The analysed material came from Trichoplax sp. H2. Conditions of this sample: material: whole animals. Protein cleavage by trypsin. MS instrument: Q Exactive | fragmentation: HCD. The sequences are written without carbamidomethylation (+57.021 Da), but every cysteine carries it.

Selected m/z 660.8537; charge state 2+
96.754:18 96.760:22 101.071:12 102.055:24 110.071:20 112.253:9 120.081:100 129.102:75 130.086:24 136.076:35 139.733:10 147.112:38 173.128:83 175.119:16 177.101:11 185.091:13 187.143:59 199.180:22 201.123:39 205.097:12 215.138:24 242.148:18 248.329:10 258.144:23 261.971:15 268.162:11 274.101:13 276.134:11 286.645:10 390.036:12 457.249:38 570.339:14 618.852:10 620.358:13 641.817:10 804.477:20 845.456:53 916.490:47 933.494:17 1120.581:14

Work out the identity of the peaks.
y1 +R	175.12
y4 +PNA	457.25
y5 +L	570.34
y7 +FQ	845.46
y8 +A	916.49
y10 +GF	1120.58
b2 +SL	201.12
b3 +G	258.14
a2	173.13
int GF-CO	177.10
int GF	205.10
int QL	242.15
int FQ	276.13
Q immonium	101.07
F immonium	120.08

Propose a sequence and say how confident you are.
{"SLGFAFQLPNAR": "99%"}

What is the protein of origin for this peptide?
Calponin-homology (CH) domain-containing protein (TRIADDRAFT_62084, B3SCS9, Trichoplax adhaerens), residues 3383 to 3394.

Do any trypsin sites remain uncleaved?
No.